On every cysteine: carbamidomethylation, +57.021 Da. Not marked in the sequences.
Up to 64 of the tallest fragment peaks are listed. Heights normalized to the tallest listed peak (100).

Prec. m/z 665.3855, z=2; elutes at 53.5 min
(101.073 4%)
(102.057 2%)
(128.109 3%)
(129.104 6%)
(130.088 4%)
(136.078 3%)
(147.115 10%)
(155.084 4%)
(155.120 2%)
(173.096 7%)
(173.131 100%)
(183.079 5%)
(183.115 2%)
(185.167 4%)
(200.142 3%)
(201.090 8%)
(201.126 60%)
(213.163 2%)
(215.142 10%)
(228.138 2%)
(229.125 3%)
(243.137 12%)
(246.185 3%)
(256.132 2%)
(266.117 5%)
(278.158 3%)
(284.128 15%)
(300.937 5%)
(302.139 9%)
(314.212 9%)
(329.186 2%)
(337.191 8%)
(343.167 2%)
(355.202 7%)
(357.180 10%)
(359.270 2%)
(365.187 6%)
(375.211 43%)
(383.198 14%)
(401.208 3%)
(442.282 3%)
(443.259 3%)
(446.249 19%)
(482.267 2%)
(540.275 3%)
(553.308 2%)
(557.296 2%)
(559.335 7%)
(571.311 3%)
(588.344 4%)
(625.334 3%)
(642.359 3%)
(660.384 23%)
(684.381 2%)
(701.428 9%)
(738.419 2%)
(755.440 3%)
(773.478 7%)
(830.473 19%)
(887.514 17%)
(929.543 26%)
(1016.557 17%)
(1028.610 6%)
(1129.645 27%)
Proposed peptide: TVLENITLAPMK (99%)
Modified residues: none | Precursor error: +14.3 ppm | Intensity explained: 67% | Cleavages seen: 10 of 11 | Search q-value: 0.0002 | Species: Brochothrix thermosphacta | Neutral mass: 1328.756 Da | Stretches of unproven order: T1-V2
Fragment assignments:
a2+ 173.131
b2+ 201.126
y3+ 375.211
y10+ 1129.645
y6+ 660.384
y4+ 446.249
y8+ 887.514
y9+ 1016.557
internal LE 243.137
internal LEN 357.180
y1+ 147.115
internal IT 215.142
b3+ 314.212
y7+ 773.478
y5+ 559.335
y1-H2O+ 129.104
internal VL-CO 185.167
y1-NH3+ 130.088
y2+ 278.158
b4+ 443.259
b5-NH3+ 540.275
internal NI-CO 200.142
internal VL 213.163
b2-H2O+ 183.115
internal NIT 329.186
imm(E) 102.057
b5+ 557.296
internal NI 228.138
Likely co-fragmented peptide: EATVVELNDLVK (2+, m/z 665.38): b2+ 201.090, y2+ 246.185, b3+ 302.139, y3+ 359.270, b4+ 401.208, y5+ 588.344, y6+ 701.428, y7+ 830.473, y8+ 929.543, y9+ 1028.610

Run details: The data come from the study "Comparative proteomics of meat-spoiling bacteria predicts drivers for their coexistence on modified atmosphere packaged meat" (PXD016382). Conditions of this sample: material: bacterial cells; medium: meat simulation medium; time: exponential growth phase. The sample was digested using trypsin. The instrument in this experiment was Q Exactive HF-X; ions were fragmented by HCD.